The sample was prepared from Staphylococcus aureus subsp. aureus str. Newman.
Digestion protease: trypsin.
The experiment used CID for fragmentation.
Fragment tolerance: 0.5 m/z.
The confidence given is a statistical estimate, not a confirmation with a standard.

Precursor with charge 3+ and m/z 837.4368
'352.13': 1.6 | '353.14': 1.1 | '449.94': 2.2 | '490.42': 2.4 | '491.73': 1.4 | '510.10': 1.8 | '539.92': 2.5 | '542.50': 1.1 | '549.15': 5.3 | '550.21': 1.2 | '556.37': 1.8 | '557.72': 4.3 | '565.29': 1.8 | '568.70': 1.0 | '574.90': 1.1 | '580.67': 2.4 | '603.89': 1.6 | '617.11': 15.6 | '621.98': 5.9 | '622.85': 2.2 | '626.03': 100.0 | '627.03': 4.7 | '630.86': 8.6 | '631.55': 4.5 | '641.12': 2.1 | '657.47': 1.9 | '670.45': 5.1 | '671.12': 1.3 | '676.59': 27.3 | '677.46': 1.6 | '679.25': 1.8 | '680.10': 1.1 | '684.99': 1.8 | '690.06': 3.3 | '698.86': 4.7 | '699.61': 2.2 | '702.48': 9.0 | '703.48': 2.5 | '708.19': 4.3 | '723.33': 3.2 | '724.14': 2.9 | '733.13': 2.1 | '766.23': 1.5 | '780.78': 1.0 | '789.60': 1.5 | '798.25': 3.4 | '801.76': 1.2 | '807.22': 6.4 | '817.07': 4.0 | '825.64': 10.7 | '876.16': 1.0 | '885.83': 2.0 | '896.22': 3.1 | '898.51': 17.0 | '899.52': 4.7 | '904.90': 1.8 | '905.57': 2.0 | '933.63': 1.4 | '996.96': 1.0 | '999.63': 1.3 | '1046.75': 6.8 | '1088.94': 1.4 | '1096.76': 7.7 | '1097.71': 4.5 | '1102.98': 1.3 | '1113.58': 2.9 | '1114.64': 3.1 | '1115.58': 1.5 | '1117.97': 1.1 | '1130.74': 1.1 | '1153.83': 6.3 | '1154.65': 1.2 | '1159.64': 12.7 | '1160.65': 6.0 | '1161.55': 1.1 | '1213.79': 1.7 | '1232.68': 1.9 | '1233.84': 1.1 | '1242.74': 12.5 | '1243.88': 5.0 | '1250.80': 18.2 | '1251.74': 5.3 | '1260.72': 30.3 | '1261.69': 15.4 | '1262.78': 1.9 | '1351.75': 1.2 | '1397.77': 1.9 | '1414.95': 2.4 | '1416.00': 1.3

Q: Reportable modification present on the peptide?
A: No, none.

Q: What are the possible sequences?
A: MYYHQPLLLTPGPTPVPDAIMR (high)

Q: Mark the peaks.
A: 449.94 [y_8++], 490.42 [y_4], 549.15 [y_10++], 580.67 [b_9++], 617.11 [y_12-H2O++], 626.03 [y_12++], 630.86 [b_10++], 676.59 [y_13++], 702.48 [y_6], 703.48 [y_6 iso1], 708.19 [b_12++], 723.33 [b_5], 733.13 [y_14++], 807.22 [b_14++], 896.22 [b_16-H2O++], 898.51 [y_8], 899.52 [y_8 iso1], 1096.76 [y_10], 1097.71 [y_10 iso1], 1153.83 [y_11], 1154.65 [y_11 iso1], 1159.64 [b_9], 1160.65 [b_9 iso1], 1242.74 [b_10-H2O], 1243.88 [b_10-H2O iso1], 1250.80 [y_12], 1251.74 [y_12 iso1], 1260.72 [b_10], 1261.69 [b_10 iso1], 1414.95 [b_12], 1416.00 [b_12 iso1]

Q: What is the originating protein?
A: Aminotransferase, class V (NWMN_1616, A0A0H3K8Z8), residues 1 to 22.

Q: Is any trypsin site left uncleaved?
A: None were missed.

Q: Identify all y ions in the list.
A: y4, y6, y8, y10, y11, y12, y13 and y14.